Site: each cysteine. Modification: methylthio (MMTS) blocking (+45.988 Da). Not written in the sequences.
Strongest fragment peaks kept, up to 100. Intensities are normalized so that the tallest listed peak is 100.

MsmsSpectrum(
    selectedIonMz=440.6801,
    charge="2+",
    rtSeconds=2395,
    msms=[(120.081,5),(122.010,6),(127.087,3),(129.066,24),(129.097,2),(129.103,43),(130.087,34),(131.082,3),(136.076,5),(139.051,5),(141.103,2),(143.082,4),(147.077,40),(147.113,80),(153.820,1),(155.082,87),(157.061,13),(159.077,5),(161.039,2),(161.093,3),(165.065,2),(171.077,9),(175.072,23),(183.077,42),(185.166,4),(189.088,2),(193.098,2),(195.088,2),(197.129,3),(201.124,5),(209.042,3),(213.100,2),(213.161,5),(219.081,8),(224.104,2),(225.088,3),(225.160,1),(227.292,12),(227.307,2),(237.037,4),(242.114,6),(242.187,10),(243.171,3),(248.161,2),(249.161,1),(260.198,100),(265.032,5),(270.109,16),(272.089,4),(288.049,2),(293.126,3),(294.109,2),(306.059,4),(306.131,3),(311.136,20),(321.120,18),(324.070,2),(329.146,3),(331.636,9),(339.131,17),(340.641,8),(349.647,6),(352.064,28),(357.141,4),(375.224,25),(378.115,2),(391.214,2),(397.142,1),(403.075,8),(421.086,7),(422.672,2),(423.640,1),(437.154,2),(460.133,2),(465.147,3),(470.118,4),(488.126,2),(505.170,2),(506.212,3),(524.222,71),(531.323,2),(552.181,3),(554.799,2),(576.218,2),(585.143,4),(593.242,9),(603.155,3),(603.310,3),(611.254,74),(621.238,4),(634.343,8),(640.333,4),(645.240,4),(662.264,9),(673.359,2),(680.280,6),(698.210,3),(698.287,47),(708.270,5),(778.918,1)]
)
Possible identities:
1. [Glu->pyro-Glu]-EASSCDLK, moderate, 75%
Neutral mass: 879.346 Da
Peak annotations:
129.103	y1-18
130.087	y1-17
131.082	int AS-28
147.077	int SS-28
147.113	y1
155.082	a2
157.061	int SS-18
159.077	int AS
165.065	b2-18
175.072	int SS
183.077	b2
209.042	int SC-28
237.037	int SC
242.114	a3
242.187	y2-18
243.171	y2-17
260.198	y2
265.032	int CD
270.109	b3
306.059	int SSC-18
306.131	y5^2
324.070	int SSC
329.146	a4
339.131	b4-18
340.641	y6-18^2
349.647	y6^2
352.064	int SCD
357.141	b4
375.224	y3
378.115	int CDL
465.147	int SCDL
488.126	b5-18
506.212	y4-18
524.222	y4
593.242	y5-18
603.155	b6-18
611.254	y5
680.280	y6-18
698.287	y6

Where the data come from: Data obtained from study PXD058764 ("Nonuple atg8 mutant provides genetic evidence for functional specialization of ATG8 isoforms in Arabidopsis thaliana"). organism=Arabidopsis thaliana. Enzymatic digestion was performed using trypsin. Acquisition: HCD on Orbitrap Exploris 480.